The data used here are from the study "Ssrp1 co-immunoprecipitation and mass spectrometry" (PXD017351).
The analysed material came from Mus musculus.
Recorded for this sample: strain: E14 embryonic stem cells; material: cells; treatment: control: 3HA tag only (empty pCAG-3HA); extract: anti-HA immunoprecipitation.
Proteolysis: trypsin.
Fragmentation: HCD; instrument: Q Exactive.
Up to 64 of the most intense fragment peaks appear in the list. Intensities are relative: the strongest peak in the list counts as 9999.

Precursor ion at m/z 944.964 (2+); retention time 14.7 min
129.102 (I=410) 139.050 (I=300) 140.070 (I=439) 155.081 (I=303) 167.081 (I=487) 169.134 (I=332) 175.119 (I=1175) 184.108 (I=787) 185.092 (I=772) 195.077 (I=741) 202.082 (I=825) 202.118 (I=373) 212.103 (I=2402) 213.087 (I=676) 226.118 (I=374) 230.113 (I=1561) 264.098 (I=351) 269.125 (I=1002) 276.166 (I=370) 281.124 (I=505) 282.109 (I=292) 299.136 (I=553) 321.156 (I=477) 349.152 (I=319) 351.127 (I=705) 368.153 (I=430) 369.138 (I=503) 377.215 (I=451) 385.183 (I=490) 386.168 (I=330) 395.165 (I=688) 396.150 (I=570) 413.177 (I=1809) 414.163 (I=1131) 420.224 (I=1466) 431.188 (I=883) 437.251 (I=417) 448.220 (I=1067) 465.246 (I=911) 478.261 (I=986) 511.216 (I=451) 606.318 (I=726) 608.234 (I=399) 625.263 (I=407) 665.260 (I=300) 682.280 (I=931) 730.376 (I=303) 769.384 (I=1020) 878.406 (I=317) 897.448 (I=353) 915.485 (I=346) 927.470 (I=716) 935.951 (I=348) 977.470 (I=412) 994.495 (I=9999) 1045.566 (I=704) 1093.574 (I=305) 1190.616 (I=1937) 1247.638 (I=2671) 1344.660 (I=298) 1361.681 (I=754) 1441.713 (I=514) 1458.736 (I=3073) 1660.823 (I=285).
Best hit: QTSNPNGPVPQYQTTTR, 0.99
Modifications: none
Molecular formula: C79H125N25O29
From protein: Plakophilin-4 (Pkp4, Q68FH0)
Species: Mus musculus
Precursor neutral mass: 1887.913 Da
Stretches of unproven order: Q1-T2, S3-N4, P8-V9
Peak assignments: internal GP at 155.08 | y1 at 175.12 | internal SN at 202.08 | a2 at 202.12 | b2-H2O at 212.10 | b2-NH3 at 213.09 | internal PQ at 226.12 | b2 at 230.11 | internal PNG at 269.13 | y2 at 276.17 | b3-H2O at 299.14 | y3 at 377.22 | b4-H2O at 413.18 | b4-NH3 at 414.16 | b4 at 431.19 | internal PNGPV at 465.25 | y4 at 478.26 | b5-NH3 at 511.22 | y5 at 606.32 | b6-NH3 at 625.26 | b7-NH3 at 682.28 | y6 at 769.38 | b9-NH3 at 878.41 | y7 at 897.45 | precursor-H2O^2+ at 935.95 | y8-NH3 at 977.47 | y8 at 994.50 | y10 at 1190.62 | y11 at 1247.64 | y12-NH3 at 1344.66 | y12 at 1361.68 | y13-NH3 at 1441.71 | y13 at 1458.74